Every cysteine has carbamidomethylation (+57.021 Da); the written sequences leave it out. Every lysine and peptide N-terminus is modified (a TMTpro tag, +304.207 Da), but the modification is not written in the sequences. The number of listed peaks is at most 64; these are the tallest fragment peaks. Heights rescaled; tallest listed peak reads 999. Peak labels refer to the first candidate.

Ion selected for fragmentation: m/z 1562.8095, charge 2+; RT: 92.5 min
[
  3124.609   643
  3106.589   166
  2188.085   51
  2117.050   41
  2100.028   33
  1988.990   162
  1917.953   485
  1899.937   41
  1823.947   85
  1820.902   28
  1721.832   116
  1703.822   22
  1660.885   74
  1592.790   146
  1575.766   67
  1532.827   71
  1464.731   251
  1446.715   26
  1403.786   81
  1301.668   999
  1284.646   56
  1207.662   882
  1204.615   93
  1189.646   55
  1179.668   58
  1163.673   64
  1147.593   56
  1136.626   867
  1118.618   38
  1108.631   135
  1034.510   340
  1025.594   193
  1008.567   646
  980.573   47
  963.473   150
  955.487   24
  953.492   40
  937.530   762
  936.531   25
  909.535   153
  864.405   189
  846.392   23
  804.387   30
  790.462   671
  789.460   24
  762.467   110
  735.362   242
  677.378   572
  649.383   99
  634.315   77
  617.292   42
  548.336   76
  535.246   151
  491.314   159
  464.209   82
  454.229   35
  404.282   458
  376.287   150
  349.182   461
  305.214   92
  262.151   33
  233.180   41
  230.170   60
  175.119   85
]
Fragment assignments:
m/z 175.119: y1 +R
m/z 262.151: y2 +S
m/z 349.182: y3 +S
m/z 464.209: y4 +D
m/z 535.246: y5 +A
m/z 634.315: y6 +V
m/z 735.362: y7 +T
m/z 864.405: y8 +E
m/z 963.473: y9 +V
m/z 1034.510: y10 +A
m/z 1147.593: y11 +I
m/z 1204.615: y12 +G
m/z 1301.668: y13 +P
m/z 1464.731: y14 +Y
m/z 1592.790: y15 +Q
m/z 1721.832: y16 +E
m/z 1820.902: y17 +V
m/z 1917.953: y18 +P
m/z 1988.990: y19 +A
m/z 2117.050: y20 +Q
m/z 2188.085: y21 +A
m/z 404.282: b1 +V
m/z 491.314: b2 +S
m/z 548.336: b3 +G
m/z 677.378: b4 +E
m/z 790.462: b5 +L
m/z 937.530: b6 +F
m/z 1008.567: b7 +A
m/z 1136.626: b8 +Q
m/z 1207.662: b9 +A
m/z 1403.786: b11 +PV
m/z 1532.827: b12 +E
m/z 1660.885: b13 +Q
m/z 1823.947: b14 +Y
m/z 617.292: y6-17
m/z 846.392: y8-18
m/z 1284.646: y13-17
m/z 1446.715: y14-18
m/z 1575.766: y15-17
m/z 1703.822: y16-18
m/z 1899.937: y18-18
m/z 2100.028: y20-17
m/z 1118.618: b8-18
m/z 1189.646: b9-18
m/z 376.287: a1
m/z 649.383: a4
m/z 762.467: a5
m/z 909.535: a6
m/z 980.573: a7
m/z 1108.631: a8
m/z 1179.668: a9
m/z 3124.609: precursor
m/z 454.229: internal PVEQ
m/z 305.214: tag ion
Likeliest peptide: VSGELFAQAPVEQYPGIAVETVADSSR
Certainty: 99%
Other candidates: none
PTMs: only the fixed ones
Chemical formula: C132[13C]7H219N33[15N]2O46
Bond coverage: 26 of 26
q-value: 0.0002
Measured neutral mass: 3123.604 Da
Residues whose order the peaks leave open: none

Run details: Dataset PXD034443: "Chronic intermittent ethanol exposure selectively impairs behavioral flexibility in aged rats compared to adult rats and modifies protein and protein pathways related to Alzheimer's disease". Sample: Rattus norvegicus. Experimental condition: material: hippocampus; time: aged (70 weeks old at start); tmt mix: ethanol gavage and water gavage rats; fraction: 22. Proteolysis: trypsin. Instrument: Q Exactive HF.